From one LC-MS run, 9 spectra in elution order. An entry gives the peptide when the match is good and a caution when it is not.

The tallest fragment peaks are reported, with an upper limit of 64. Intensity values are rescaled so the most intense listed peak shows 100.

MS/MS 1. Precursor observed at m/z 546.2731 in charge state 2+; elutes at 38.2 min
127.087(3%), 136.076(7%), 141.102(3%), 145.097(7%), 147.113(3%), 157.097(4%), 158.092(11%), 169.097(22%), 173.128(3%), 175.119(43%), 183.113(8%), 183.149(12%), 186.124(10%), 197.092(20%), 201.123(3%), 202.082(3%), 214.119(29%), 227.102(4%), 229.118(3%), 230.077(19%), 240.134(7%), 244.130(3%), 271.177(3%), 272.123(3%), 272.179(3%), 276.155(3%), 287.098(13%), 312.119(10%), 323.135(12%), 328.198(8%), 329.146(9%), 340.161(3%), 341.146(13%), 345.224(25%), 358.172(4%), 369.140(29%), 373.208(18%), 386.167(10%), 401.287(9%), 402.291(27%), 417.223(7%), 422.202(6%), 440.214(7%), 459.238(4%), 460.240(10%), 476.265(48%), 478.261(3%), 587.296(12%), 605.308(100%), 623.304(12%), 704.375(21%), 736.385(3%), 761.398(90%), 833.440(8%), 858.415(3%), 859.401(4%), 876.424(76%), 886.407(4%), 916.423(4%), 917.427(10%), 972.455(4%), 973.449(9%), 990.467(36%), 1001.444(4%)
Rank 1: VNDGVEMGLR via the M+2 peak (99%)
Molecular formula: C44H76N14O16S
Cleavages seen: 8 of 9
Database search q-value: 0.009
Assigned peaks: y1 at 175.119, y3 at 345.224, y4 at 476.265, y5 at 605.308, y6 at 704.375, y7 at 761.398, y8 at 876.424, y9 at 990.467, b2 at 214.119, b3 at 329.146, b4 at 386.167, y1-NH3 at 158.092, y2-NH3 at 271.177, y3-NH3 at 328.198, y4-NH3 at 459.238, y5-H2O at 587.296, y8-H2O at 858.415, y8-NH3 at 859.401, y9-H2O at 972.455, y9-NH3 at 973.449, b2-NH3 at 197.092, b3-NH3 at 312.119, b4-NH3 at 369.140, a2 at 186.124, a4 at 358.172, int GV at 157.097, int VE-CO at 201.123, int ND-CO at 202.082, int VE at 229.118, int ND at 230.077, int DGV at 272.123, int NDG at 287.098

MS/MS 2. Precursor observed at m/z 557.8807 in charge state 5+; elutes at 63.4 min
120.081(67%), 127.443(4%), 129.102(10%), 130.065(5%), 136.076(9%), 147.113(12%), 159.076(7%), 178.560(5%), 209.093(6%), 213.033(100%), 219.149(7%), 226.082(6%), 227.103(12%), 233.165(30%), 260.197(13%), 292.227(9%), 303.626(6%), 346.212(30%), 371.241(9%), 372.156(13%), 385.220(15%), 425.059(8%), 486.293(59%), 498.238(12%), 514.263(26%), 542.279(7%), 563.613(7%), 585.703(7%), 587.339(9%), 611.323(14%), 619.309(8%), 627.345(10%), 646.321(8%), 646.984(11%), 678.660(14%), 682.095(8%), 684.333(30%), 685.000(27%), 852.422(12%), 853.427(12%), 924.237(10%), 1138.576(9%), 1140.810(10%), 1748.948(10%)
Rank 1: RLDELNFEHIM(+15.99)VHTGQNFTPELK via the M+1 peak (60%); or RLDELNFEHIM(+15.99)VHTGQN(+0.98)FTPELK (10%); or RLDELN(+0.98)FEHIM(+15.99)VHTGQNFTPELK (10%); or something unlisted (20%)
The 1 Da shift has two readings: isotope or deamidation.
Assigned peaks for the leading candidate: y1 at 147.113, y2 at 260.197, y4 at 486.293, y5 at 587.339, b3 at 385.220, b4 at 514.263, b5 at 627.345, b16^3 at 646.321, b17^3 at 684.333, y1-H2O at 129.102, immonium F at 120.081

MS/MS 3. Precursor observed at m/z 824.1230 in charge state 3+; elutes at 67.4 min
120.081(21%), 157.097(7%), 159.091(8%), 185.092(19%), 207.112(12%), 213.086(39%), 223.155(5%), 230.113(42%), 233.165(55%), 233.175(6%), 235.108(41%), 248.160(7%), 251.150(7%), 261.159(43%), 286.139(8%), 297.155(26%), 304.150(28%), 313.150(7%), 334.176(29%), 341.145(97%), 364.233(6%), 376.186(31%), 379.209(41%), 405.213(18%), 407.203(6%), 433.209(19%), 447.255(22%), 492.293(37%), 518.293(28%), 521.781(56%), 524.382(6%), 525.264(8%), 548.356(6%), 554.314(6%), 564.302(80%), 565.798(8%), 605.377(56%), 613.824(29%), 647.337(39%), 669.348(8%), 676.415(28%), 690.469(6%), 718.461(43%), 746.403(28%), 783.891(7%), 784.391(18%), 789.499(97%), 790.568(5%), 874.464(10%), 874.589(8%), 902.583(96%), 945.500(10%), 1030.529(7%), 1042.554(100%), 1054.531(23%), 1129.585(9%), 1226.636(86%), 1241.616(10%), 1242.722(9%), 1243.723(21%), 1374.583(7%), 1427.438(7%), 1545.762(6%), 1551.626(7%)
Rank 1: LQHILIALPDQPSPAQVEAAQTK via the M+2 peak (95%)
Molecular formula: C110H182N30O34
Cleavages seen: 16 of 22
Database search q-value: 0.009
Assigned peaks: y2 at 248.160, y4 at 447.255, y5 at 518.293, y6 at 647.337, y7 at 746.403, y8 at 874.464, y9 at 945.500, y10 at 1042.554, y10^2 at 521.781, y11 at 1129.585, y12 at 1226.636, y12^2 at 613.824, y15^2 at 783.891, b3 at 379.209, b4 at 492.293, b5 at 605.377, b6 at 718.461, b7 at 789.499, b8 at 902.583, b11 at 1242.722, a6 at 690.469, a8 at 874.589, int PS-CO at 157.097, int PS at 185.092, int PD at 213.086, int HI-CO at 223.155, int QT at 230.113, int HI at 251.150, int PAQ at 297.155, int QPS at 313.150, int PDQ at 341.145, int HIL at 364.233, int PAQVE at 525.264, y15^2 13C at 784.391, b11 13C at 1243.723

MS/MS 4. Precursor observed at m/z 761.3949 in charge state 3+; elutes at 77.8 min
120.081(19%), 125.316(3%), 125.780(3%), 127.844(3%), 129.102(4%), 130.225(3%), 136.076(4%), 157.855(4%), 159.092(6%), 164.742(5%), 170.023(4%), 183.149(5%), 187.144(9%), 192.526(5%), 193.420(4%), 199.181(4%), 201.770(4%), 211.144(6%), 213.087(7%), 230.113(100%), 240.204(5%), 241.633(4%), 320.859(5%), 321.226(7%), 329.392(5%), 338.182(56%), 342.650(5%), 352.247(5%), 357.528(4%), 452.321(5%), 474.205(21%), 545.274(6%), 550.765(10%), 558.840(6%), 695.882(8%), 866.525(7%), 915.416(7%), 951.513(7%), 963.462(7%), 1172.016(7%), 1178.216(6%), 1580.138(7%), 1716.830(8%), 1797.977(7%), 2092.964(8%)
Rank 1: KPLLTVDVWEHAYYIDYR via the M+1 peak (85%); or something unlisted (15%)
Molecular formula: C109H157N25O29
Cleavages seen: 5 of 17
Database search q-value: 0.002
Assigned peaks: y2 at 338.182, y7 at 963.462, y8^2 at 550.765, y14^2 at 915.416, b4 at 452.321, b8 at 866.525, b3-H2O at 321.226, immonium Y at 136.076, immonium W at 159.092

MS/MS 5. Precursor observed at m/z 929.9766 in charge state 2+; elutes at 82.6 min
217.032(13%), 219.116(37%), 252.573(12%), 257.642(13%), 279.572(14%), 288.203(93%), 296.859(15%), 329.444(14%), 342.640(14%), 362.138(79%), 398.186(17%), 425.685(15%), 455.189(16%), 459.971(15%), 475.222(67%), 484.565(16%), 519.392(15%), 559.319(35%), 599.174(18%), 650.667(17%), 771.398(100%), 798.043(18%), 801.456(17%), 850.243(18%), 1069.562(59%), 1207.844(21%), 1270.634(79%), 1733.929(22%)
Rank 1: M(+15.99)VDLLNSGAGLPDGVDLR via the M+1 peak (90%)
Molecular formula: C78H132N22O28S
Cleavages seen: 7 of 17
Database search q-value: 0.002
Assigned peaks: y2 at 288.203, y5 at 559.319, y7 at 771.398, y11 at 1069.562, y13 at 1270.634, b3 at 362.138, b4 at 475.222, a2 at 219.116

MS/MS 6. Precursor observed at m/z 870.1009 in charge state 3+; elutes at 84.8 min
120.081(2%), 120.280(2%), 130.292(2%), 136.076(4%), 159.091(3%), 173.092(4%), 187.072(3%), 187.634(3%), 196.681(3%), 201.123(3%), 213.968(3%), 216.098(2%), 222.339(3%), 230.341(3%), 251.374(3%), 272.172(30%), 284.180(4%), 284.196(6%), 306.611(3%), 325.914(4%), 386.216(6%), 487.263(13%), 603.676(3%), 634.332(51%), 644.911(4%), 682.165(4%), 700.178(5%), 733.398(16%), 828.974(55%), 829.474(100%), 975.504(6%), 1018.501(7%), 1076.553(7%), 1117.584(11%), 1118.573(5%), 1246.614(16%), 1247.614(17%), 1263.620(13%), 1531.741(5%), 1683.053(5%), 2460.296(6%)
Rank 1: TAYFHLGDLVEVGETNQVFTNPR via the M+1 peak (99%)
Molecular formula: C117H175N31O37
Cleavages seen: 10 of 22
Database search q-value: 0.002
Assigned peaks: y2 at 272.172, y3 at 386.216, y4 at 487.263, y5 at 634.332, y6 at 733.398, y8 at 975.504, y9 at 1076.553, b2 at 173.092, b9 at 1018.501, b11 at 1246.614, b14 at 1531.741, int GE at 187.072, int TN at 216.098, immonium F at 120.081, immonium Y at 136.076, b11 13C at 1247.614

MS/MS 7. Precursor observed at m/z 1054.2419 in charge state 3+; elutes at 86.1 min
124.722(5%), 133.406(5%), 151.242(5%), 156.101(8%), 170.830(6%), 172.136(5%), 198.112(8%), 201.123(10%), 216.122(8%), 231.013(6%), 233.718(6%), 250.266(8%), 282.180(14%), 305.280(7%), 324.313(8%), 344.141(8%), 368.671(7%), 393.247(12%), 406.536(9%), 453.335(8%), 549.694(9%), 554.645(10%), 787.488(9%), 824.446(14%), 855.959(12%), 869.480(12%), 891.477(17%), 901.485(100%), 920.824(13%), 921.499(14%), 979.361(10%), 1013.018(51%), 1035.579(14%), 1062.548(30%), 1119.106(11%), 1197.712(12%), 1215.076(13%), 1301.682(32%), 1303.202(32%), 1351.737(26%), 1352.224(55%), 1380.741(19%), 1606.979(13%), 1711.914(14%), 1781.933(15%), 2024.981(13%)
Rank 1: ISVTGPPGLTLVGADAPVNVHEGGVTATGVFVK via the M+1 peak (90%)
Molecular formula: C142H231N37O44
Cleavages seen: 11 of 32
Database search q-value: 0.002
Assigned peaks: y3 at 393.247, y11 at 1035.579, y13 at 1301.682, y17^2 at 855.959, y18 at 1781.933, y18^2 at 891.477, y21^2 at 1013.018, y22^2 at 1062.548, y23^2 at 1119.106, y27^2 at 1303.202, y28^2 at 1351.737, b2 at 201.123, b3-H2O at 282.180

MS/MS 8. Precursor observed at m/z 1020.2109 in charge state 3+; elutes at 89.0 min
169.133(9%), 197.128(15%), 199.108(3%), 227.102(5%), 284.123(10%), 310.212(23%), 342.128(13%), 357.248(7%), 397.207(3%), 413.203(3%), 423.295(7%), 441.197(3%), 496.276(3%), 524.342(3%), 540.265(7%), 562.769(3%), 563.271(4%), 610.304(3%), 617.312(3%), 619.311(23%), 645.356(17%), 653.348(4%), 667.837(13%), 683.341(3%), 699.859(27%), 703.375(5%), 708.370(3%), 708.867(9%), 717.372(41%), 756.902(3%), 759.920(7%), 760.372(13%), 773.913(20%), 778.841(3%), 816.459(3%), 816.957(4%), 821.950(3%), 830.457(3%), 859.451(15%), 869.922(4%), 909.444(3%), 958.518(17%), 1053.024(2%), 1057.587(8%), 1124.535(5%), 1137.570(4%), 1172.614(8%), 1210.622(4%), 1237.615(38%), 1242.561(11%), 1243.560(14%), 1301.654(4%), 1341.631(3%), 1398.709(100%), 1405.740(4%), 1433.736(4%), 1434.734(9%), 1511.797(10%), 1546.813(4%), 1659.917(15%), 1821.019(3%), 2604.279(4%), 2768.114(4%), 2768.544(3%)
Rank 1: TPDGGVRPETNLPVLLPEDVVVDGSGSPLK via the M+1 peak (99%)
Molecular formula: C134H221N35O46
Cleavages seen: 16 of 29
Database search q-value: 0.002
Assigned peaks: y3 at 357.248, y7 at 645.356, y9 at 859.451, y10 at 958.518, y11 at 1057.587, y12 at 1172.614, y13 at 1301.654, y14 at 1398.709, y14^2 at 699.859, y15 at 1511.797, b2 at 199.108, b7 at 683.341, b9 at 909.444, b11 at 1124.535, b11^2 at 562.769, b12 at 1237.615, b12^2 at 619.311, b13^2 at 667.837, b14 at 1433.736, b14^2 at 717.372, b15 at 1546.813, b15^2 at 773.913, b16 at 1659.917, b16^2 at 830.457, b12-H2O^2 at 610.304, b14-H2O^2 at 708.370, a14 at 1405.740, int PV-CO at 169.133, int PV at 197.128, int PE at 227.102, int LPV at 310.212, int PED at 342.128, int LPVL at 423.295, int PEDV at 441.197, int PEDVV at 540.265, b11^2 13C at 563.271, b14-H2O^2 13C at 708.867, b14 13C at 1434.734

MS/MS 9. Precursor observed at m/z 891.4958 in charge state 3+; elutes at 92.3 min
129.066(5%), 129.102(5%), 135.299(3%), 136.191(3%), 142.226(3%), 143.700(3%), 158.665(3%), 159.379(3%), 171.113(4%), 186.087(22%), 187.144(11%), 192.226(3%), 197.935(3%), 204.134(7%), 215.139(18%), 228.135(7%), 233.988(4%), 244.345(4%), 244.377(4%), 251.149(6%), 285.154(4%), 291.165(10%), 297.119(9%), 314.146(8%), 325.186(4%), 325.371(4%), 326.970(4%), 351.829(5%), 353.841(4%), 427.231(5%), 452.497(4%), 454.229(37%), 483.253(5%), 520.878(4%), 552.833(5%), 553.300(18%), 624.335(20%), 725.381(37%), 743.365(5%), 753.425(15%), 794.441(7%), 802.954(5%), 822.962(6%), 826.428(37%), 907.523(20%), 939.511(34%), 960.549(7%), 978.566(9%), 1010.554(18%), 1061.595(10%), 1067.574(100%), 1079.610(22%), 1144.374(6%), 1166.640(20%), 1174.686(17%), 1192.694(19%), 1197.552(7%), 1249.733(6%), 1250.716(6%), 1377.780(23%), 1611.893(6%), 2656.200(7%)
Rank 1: LTSIELHLATLGQQVGALTTAVYSGK via the M+1 peak (99%)
Molecular formula: C119H199N31O38
Cleavages seen: 18 of 25
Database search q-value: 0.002
Assigned peaks: y2 at 204.134, y3 at 291.165, y4 at 454.229, y5 at 553.300, y6 at 624.335, y7 at 725.381, y8 at 826.428, y9 at 939.511, y10 at 1010.554, y11 at 1067.574, y12 at 1166.640, b2 at 215.139, b7 at 794.441, b8 at 907.523, b9 at 978.566, b10 at 1079.610, b11 at 1192.694, b13 at 1377.780, b14^2 at 753.425, b15^2 at 802.954, y1-H2O at 129.102, b9-H2O at 960.549, b10-H2O at 1061.595, b11-H2O at 1174.686, b16-NH3^2 at 822.962, a2 at 187.144, int GA at 129.066, int LG at 171.113, int GQ at 186.087, int QV at 228.135, int LH at 251.149, int QVG at 285.154, int GQQ at 314.146, int LGQQ at 427.231

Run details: Taxonomy: Candidatus Thiodictyon syntrophicum str. Cad16. Purple sulfur bacterium str. Cad16T cultures were incubated in dialysis bags in the Lake Cadagno chemocline for three months. Samples were taken during day (light) and night (dark) to compare the proteome by label-free quantitative proteomics. The sample: strain: Cad16T; genome: GCA_002813775.1; material: cells from in situ dialysis bag culture; medium: autotrophic Pfennig's medium II; setting: Lake Cadagno chemocline, in situ. Protease used: trypsin. Which instrument and fragmentation? Q Exactive and HCD.